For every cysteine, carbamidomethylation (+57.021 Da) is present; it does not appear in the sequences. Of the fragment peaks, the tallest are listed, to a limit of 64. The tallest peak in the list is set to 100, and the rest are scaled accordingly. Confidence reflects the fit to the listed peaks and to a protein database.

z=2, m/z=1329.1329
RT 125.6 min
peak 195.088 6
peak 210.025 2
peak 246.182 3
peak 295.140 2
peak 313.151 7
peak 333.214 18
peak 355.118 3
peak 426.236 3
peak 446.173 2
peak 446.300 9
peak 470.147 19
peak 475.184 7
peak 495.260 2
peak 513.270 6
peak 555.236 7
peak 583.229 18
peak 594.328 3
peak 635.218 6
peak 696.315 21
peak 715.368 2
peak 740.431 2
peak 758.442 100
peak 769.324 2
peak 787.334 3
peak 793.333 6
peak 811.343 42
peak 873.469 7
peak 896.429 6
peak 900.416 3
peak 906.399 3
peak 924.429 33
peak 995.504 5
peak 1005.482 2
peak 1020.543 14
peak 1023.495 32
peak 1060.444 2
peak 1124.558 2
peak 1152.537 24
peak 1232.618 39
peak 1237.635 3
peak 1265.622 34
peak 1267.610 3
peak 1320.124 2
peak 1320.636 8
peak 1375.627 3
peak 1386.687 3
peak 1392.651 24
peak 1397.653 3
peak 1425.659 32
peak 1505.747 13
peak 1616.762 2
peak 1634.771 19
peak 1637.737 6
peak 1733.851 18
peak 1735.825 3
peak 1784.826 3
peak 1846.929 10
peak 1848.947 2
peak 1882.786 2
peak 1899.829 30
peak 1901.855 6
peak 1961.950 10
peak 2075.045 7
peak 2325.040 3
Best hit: HGCDILDIVELCPDFDPSQISVK, very strong, 99%
Modified residues: only the fixed ones
Calculated monoisotopic mass: 2656.2513 Da
Intensity explained: 93%
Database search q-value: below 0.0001
Measured neutral mass: 2656.251 Da
Residues whose order the peaks leave open: H1-G2, P13-D14, P17-Q19, V22-K23
Assignments: 195.088 (b2) | 246.182 (y2) | 295.140 (int PSQ-H2O) | 313.151 (int PSQ) | 333.214 (y3) | 355.118 (b3) | 426.236 (int PSQI) | 446.173 (int GCDI) | 446.300 (y4) | 470.147 (b4) | 475.184 (int PDFD) | 513.270 (int PSQIS) | 555.236 (a5) | 583.229 (b5) | 696.315 (b6) | 740.431 (y7-H2O) | 758.442 (y7) | 793.333 (b7-H2O) | 811.343 (b7) | 873.469 (y8) | 896.429 (a8) | 924.429 (b8) | 995.504 (a9) | 1005.482 (b9-H2O) | 1020.543 (y9) | 1023.495 (b9) | 1152.537 (b10) | 1232.618 (y11) | 1237.635 (a11) | 1265.622 (b11) | 1320.124 (precursor-H2O^2) | 1320.636 (precursor-NH3^2) | 1375.627 (y12-NH3) | 1392.651 (y12) | 1397.653 (a12) | 1425.659 (b12) | 1505.747 (y13) | 1616.762 (y14-H2O) | 1634.771 (y14) | 1637.737 (b14) | 1733.851 (y15) | 1846.929 (y16) | 1899.829 (b16) | 1961.950 (y17) | 2075.045 (y18) | 2325.040 (b20)

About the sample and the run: The enzyme used for digestion was trypsin. Measured on Q Exactive.